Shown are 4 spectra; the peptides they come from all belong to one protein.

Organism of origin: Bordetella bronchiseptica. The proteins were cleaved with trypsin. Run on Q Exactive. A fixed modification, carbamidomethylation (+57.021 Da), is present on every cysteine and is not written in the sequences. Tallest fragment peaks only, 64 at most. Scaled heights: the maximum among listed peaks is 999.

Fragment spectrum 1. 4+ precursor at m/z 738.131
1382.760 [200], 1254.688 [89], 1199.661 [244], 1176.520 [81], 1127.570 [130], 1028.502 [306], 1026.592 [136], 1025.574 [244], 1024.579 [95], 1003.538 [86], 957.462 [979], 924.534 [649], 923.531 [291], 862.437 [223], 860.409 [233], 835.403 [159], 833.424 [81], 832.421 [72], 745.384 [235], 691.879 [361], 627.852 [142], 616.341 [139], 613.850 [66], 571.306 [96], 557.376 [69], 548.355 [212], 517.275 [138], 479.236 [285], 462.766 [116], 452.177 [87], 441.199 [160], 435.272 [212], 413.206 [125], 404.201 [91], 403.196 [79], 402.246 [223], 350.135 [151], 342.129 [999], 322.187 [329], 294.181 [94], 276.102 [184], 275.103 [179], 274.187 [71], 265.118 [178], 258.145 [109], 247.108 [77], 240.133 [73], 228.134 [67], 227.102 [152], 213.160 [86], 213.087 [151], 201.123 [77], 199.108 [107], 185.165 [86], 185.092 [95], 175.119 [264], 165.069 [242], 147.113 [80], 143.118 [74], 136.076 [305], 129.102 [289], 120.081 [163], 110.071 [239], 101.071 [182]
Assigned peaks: 101.07 = immonium Q, 110.07 = immonium H, 175.12 = y1, 185.09 = int(PD-CO), 199.11 = int(PE-CO), 213.09 = int(PD), 227.10 = int(PE), 228.13 = int(QV), 274.19 = y2, 322.19 = b3, 342.13 = int(PED), 402.25 = y3, 435.27 = b4, 441.20 = int(PEDV), 479.24 = y8++, 517.28 = y4, 548.36 = b5, 571.31 = b11++, 616.34 = y5, 627.85 = b12++, 691.88 = b13++, 745.38 = y6, 860.41 = y7, 862.44 = b16++, 957.46 = y8, 1028.50 = y9, 1127.57 = y10, 1254.69 = b12, 1382.76 = b13
Top candidate: LAHILPNHSTGIQPEDVVAPDEVDQVR [confident, 99%]

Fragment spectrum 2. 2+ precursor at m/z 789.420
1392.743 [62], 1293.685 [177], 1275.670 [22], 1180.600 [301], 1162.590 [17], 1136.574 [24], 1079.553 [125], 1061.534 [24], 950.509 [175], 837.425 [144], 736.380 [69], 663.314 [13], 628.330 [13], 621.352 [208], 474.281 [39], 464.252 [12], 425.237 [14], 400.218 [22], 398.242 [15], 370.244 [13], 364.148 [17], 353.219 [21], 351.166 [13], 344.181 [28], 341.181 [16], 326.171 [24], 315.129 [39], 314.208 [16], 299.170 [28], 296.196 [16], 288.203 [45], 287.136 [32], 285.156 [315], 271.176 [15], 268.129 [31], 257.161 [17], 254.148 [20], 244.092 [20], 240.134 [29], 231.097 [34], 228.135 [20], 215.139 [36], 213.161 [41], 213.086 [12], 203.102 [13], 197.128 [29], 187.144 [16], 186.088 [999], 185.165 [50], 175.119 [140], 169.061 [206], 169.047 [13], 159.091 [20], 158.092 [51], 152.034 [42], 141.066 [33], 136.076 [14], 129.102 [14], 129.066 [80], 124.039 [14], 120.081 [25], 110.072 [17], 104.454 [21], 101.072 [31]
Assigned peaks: 101.07 = immonium Q, 120.08 = immonium F, 158.09 = a2, 159.09 = immonium W, 169.06 = b2-NH3, 175.12 = y1, 185.17 = int(VL-CO), 186.09 = b2, 187.14 = int(LT-CO), 197.13 = int(LT-H2O), 203.10 = int(TE-CO), 213.09 = int(TE-H2O), 213.16 = int(VL), 215.14 = int(LT), 228.14 = int(QV), 231.10 = int(TE), 257.16 = a3, 268.13 = b3-NH3, 271.18 = y2-NH3, 285.16 = b3, 288.20 = y2, 296.20 = int(VLT-H2O), 314.21 = int(VLT), 326.17 = int(LTE-H2O), 344.18 = int(LTE), 364.15 = int(TDF), 370.24 = a4, 398.24 = b4, 474.28 = y3, 621.35 = y4, 628.33 = b6, 736.38 = y5, 837.43 = y6, 950.51 = y7, 1061.53 = y8-H2O, 1079.55 = y8, 1162.59 = y9-H2O, 1180.60 = y9, 1275.67 = y10-H2O, 1293.69 = y10, 1392.74 = y11
Top candidate: GQVLTELTDFWLR [confident, 99%]

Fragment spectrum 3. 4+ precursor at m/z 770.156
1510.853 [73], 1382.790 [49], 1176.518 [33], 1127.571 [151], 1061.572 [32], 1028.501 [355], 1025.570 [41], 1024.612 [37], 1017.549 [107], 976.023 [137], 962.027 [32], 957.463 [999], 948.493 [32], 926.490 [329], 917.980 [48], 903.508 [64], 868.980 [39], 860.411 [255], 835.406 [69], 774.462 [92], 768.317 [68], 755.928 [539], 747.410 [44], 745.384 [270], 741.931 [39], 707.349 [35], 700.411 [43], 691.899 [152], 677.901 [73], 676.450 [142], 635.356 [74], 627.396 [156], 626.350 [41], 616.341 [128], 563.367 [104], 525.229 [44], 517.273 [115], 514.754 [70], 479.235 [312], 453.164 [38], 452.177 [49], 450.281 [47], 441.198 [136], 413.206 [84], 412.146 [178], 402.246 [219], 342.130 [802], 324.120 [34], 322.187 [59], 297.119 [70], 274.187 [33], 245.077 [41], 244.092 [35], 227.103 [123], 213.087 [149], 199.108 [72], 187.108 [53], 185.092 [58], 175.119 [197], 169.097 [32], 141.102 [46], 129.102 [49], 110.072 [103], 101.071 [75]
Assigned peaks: 101.07 = immonium Q, 110.07 = immonium H, 141.10 = int(AP-CO), 169.10 = int(AP), 175.12 = y1, 185.09 = int(PD-CO), 199.11 = int(PE-CO), 213.09 = int(PD), 227.10 = int(PE), 244.09 = int(DQ), 245.08 = int(ED), 274.19 = y2, 322.19 = int(LAH), 324.12 = int(PED-H2O), 342.13 = int(PED), 402.25 = y3, 441.20 = int(PEDV), 450.28 = b4, 479.24 = y8++, 514.75 = y9++, 517.27 = y4, 563.37 = b5, 616.34 = y5, 626.35 = b12-H2O++, 635.36 = b12++, 676.45 = b6, 691.90 = b13++, 745.38 = y6, 747.41 = b14-NH3++, 755.93 = b14++, 860.41 = y7, 868.98 = b16++, 917.98 = b17-NH3++, 926.49 = b17++, 957.46 = y8, 976.02 = b18++, 1024.61 = b9, 1028.50 = y9, 1127.57 = y10, 1382.79 = b13, 1510.85 = b14
Top candidate: KLAHILPNHSTGIQPEDVVAPDEVDQVR [confident, 99%]

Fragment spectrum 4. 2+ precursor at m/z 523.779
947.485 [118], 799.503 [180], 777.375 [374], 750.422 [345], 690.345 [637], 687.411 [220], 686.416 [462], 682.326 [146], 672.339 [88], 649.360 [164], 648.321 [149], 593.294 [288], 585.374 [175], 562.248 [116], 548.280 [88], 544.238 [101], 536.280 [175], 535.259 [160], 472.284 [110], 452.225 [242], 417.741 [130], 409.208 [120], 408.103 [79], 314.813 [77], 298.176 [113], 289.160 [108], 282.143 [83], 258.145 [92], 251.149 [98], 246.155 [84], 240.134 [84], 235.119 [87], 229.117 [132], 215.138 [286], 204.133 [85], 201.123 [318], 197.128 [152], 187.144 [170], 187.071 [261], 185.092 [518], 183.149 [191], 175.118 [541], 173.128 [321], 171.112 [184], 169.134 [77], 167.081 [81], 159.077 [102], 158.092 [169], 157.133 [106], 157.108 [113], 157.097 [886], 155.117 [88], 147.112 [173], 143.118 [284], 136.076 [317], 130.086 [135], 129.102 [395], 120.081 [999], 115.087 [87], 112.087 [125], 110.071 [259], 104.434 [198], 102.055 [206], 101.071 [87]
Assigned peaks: 120.08 = immonium F, 129.10 = a2, 130.09 = y1-NH3, 147.11 = y1, 157.10 = b2, 240.13 = int(GIS-H2O), 258.15 = int(GIS), 282.14 = int(SPP), 298.18 = int(ISP), 409.21 = y3, 544.24 = int(PPSFD), 593.29 = y5, 672.34 = y6-H2O, 690.35 = y6, 777.38 = y7, 947.49 = y9
Top candidate: VGISPPSFDK [confident, 99%]

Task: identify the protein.
Phosphoribosylaminoimidazole-succinocarboxamide synthase (purC, Q7WMI1).

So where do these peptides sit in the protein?
GQVLTELTDFWLR (55-67), KLAHILPNHSTGIQPEDVVAPDEVDQVR (68-95), LAHILPNHSTGIQPEDVVAPDEVDQVR (69-95), VGISPPSFDK (242-251).

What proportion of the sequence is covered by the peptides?
Together they cover 51 out of 293 residues (17%).